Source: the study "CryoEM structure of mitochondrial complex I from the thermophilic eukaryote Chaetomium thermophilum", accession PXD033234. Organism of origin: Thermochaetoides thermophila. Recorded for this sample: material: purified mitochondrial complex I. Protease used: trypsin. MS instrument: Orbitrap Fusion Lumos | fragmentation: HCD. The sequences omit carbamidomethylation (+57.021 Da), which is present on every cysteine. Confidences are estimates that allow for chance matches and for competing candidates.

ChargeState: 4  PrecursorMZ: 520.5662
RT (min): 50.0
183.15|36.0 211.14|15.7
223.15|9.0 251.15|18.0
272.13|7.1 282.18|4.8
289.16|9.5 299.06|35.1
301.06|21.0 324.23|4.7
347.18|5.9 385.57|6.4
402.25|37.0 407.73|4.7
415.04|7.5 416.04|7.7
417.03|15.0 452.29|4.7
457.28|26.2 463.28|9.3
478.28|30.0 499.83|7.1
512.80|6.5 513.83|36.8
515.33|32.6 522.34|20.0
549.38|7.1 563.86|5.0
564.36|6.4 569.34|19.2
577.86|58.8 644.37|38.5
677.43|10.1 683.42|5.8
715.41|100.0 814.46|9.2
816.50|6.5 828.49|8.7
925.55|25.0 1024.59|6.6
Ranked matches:
1. HINLPKPILQPLAELINR [very high]
Modifications: none; Chemical formula: C96H163N27O24; Calculated monoisotopic mass: 2078.2364 Da; Mass error: -0.4 ppm; Share of listed intensity explained: 77%; Bonds covered: 11 of 17; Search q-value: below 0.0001; Source protein: NADH dehydrogenase (Ubiquinone)-like protein (CTHT_0048740, G0SB35); Location: 272-289; Precursor neutral mass: 2078.236 Da; Order taken from the database: H1-I2, N3-L4, P5-I8, N17-R18
Peaks accounted for: {"183.15": "LP-CO internal", "211.14": "LP internal", "223.15": "a2", "251.15": "b2", "272.13": "y2-NH3", "282.18": "PLA internal", "289.16": "y2", "324.23": "PIL internal", "347.18": "b3-H2O", "385.57": "b10^3+", "402.25": "y3", "452.29": "PILQ internal", "457.28": "b8^2+", "463.28": "y8^2+", "478.28": "b4", "513.83": "b9^2+", "515.33": "y4", "549.38": "PKPIL internal", "569.34": "b10-NH3^2+", "577.86": "b10^2+", "644.37": "y5", "677.43": "PKPILQ internal", "715.41": "y6", "828.49": "y7", "925.55": "y8"}